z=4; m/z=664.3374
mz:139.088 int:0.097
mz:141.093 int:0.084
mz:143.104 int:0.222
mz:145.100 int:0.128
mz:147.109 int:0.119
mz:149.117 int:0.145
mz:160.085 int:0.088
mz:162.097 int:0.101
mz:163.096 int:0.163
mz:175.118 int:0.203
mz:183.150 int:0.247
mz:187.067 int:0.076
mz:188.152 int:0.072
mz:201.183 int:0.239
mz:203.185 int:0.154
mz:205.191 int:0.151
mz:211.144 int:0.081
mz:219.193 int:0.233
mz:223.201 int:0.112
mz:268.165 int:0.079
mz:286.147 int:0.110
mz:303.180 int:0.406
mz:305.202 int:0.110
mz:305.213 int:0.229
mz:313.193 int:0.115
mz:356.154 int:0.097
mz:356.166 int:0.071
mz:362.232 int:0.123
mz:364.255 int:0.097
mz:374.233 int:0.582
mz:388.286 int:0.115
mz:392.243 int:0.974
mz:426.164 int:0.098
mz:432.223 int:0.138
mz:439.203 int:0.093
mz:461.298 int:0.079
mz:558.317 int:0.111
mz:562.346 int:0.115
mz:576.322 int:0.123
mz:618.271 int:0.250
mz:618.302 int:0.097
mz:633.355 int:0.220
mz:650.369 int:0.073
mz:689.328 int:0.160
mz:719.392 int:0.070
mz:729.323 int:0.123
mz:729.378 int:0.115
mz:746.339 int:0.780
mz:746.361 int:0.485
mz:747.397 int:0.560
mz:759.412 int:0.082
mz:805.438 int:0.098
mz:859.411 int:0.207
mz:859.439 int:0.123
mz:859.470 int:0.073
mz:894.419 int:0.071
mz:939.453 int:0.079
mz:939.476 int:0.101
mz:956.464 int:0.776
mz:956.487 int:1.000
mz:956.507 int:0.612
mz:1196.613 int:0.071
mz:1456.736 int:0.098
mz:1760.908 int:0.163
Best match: [iTRAQ8plex]-SPSGNM[Oxidation]GGEEK[iTRAQ8plex]PIGAGEEQR
Est. probability: 0.99
Formula: C95[13C]14H180N32[15N]2O40S | Precursor mass error: -0.8 ppm | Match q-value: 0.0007 | Protein match: threonine--tRNA ligase (TARS1, A0ABI7Z6J8) | Precursor neutral mass: 2653.320 Da
Peaks accounted for:
mz,ion
956.487,y9
392.243,b1
746.339,y7
747.397,b5
303.180,y2
183.150,int. PI-28
305.213,intact tag
633.355,b4
175.118,y1
1760.908,y14
689.328,y6
432.223,y3
576.322,b3
729.323,y7-17
859.439,y8
729.378,b5-18
558.317,b3-18
286.147,y2-17
364.255,a1
759.412,y11^2
211.144,int. PI
268.165,int. PIG
461.298,a2
939.453,y9-17
894.419,b6

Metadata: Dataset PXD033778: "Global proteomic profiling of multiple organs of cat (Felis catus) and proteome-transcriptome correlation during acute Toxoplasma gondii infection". The sample under study is from Felis catus. Experimental condition: time: 7 days post-infection. The proteins had been digested by trypsin. Mass spectrometer used: TripleTOF 5600.